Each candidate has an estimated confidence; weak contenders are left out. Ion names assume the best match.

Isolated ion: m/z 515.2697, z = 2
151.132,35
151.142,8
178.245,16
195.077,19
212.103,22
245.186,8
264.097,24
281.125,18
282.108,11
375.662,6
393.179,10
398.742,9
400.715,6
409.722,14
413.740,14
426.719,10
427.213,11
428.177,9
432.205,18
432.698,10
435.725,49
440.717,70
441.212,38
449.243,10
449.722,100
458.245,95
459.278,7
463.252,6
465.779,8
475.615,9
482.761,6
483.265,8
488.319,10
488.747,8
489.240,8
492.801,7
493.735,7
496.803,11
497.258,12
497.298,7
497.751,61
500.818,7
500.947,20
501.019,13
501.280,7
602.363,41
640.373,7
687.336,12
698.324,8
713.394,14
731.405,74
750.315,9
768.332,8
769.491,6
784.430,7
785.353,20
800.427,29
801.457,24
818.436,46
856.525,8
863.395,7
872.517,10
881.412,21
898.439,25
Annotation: y2 +LL (245.186), y4 +RS (488.319), y5 +N (602.363), y6 +E (731.405), y7 +S (818.436), y7^2 (409.722), y8^2 +P (458.245), b2 +NP (212.103), b4 +SE (428.177), b6 +NR (698.324), b7 +S (785.353), b7^2 (393.179), b8 +L (898.439), b8^2 (449.722), y6-H2O (713.394), y7-H2O (800.427), y7-H2O^2 (400.715), y8-H2O^2 (449.243), b2-NH3 (195.077), b3-H2O (281.125), b3-NH3 (282.108), b7-NH3 (768.332), b8-NH3 (881.412), b8-H2O^2 (440.717), b8-NH3^2 (441.212)
Call: NPSENRSLL
Posterior probability: 99%
Other candidates: nothing close
Elemental formula: C42H72N14O16 | Theoretical neutral mass: 1028.5251 Da | Organism: Homo sapiens | Residues the ladder does not order: none

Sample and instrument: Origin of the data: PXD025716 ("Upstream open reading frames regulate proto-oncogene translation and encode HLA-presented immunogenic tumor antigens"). The sample is from Homo sapiens. These peptides were analyzed without prior protease digestion. Method used for fragmentation: CID.